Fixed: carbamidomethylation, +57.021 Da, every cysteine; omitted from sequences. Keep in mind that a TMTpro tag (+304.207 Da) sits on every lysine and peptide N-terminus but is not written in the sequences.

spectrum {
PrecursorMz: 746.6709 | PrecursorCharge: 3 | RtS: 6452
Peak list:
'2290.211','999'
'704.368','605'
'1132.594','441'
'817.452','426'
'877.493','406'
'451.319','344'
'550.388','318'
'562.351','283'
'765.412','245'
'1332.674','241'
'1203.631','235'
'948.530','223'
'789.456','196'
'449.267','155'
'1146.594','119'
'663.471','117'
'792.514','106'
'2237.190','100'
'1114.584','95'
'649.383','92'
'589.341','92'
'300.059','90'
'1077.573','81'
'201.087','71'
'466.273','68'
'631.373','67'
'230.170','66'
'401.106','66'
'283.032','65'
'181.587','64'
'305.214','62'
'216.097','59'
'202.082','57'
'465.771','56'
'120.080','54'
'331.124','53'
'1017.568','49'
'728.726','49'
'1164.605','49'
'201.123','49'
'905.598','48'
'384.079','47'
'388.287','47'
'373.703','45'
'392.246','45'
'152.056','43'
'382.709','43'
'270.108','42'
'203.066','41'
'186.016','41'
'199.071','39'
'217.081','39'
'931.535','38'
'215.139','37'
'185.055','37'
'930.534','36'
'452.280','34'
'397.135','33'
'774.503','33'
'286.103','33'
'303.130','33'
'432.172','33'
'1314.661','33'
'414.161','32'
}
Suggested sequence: SGLSDLAESLTNDTETNS(+79.97) (confidence 0.95)
Modified residues: phosphorylation on S18; Chemical formula: C81[13C]7H146N21[15N]2O42P; Calculated mass: 2236.9909 Da; Precursor mass error: -0.0 ppm; Bonds covered: 11 of 17; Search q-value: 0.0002; Source protein: THO complex subunit 1 (Thoc1, Q8R3N6); Species: Mus musculus; Observed mass: 2236.991 Da; Stretches of unproven order: D5-L6, L10-E15
Ion assignments: 186.016 = y(1); 202.082 = y(2)-H3PO4; 283.032 = y(2)-NH3; 300.059 = y(2); 303.130 = y(3)-H3PO4; 305.214 = whole tag; 331.124 = int TND; 384.079 = y(3)-NH3; 392.246 = b(1); 401.106 = y(3); 432.172 = y(4)-H3PO4; 449.267 = b(2); 562.351 = b(3); 631.373 = b(4)-H2O; 649.383 = b(4); 877.493 = b(6); 948.530 = b(7); 1077.573 = b(8); 1146.594 = b(9)-H2O; 1164.605 = b(9)
Apparently also in the isolation window: FHDIISDAEIEIVK/3 at m/z 746.43, with 451.319 = y(1); 550.388 = y(2); 589.341 = b(2); 663.471 = y(3); 704.368 = b(3); 792.514 = y(4); 817.452 = b(4); 905.598 = y(5); 930.534 = b(5); 1017.568 = b(6); 1132.594 = b(7); 1203.631 = b(8); 1332.674 = b(9)

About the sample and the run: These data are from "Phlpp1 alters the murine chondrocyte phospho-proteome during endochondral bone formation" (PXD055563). The sample derives from Mus musculus. Conditions of this sample: material: chondrocytes; extract: phosphopeptide enriched (Fe-NTA); fraction: 03. Digested with trypsin. The instrument in this experiment was Orbitrap Fusion Lumos.